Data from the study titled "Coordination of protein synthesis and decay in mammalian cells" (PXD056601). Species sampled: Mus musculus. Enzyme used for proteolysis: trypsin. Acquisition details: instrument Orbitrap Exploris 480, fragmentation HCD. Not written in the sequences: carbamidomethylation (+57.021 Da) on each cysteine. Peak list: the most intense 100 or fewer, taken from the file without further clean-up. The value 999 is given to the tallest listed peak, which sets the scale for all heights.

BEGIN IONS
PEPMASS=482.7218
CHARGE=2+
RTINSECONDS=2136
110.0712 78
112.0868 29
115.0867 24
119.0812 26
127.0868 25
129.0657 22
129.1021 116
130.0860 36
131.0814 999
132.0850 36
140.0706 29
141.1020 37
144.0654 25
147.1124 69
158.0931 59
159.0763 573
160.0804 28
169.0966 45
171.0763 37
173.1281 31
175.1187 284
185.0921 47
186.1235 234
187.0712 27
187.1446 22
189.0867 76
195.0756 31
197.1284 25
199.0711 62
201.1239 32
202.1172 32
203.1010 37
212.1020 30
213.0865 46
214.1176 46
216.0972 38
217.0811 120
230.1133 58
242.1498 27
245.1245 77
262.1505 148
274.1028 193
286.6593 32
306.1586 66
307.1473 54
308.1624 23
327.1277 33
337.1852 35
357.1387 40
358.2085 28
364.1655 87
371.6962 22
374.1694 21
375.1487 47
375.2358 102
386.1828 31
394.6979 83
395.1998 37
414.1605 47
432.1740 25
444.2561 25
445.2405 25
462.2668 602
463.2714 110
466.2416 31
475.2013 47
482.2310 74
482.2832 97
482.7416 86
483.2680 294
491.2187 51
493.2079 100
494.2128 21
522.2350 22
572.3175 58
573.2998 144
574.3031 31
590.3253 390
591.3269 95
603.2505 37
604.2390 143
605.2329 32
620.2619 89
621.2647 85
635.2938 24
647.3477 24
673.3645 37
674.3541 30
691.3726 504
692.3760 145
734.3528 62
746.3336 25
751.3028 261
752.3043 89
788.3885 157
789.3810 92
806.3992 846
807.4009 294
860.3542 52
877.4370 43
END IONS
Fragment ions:
129.1021: y(1)-H2O
130.0860: y(1)-NH3
147.1124: y(1)
203.1010: a(2)
213.0865: b(2)-H2O
307.1473: y(2)
364.1655: y(3)
475.2013: y(4)-H2O
493.2079: y(4)
494.2128: y(4) M+1
603.2505: y(5)-H2O
604.2390: y(5)-NH3
734.3528: y(6)
Rank 1: ETLQEGCK, probability 0.90
Modified residues: only the fixed ones
Chemical formula: C38H65N11O16S
Monoisotopic mass: 963.4331 Da
Mass error: -4.2 ppm
Explained intensity: 8%
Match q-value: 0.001
Source protein: Tetratricopeptide repeat protein 33 (Ttc33, Q9D6K7)
Residues: 49-56
Taxon: Mus musculus
Probable second peptide in the scan: SADTQSISR, 2+, precursor 482.74. Ions: b(2) 159.0763, y(1) 175.1187, y(2) 262.1505, b(3) 274.1028, b(4) 375.1487, y(3) 375.2358, y(4) 462.2668, y(5) 590.3253, y(6) 691.3726, y(7) 806.3992, y(8) 877.4370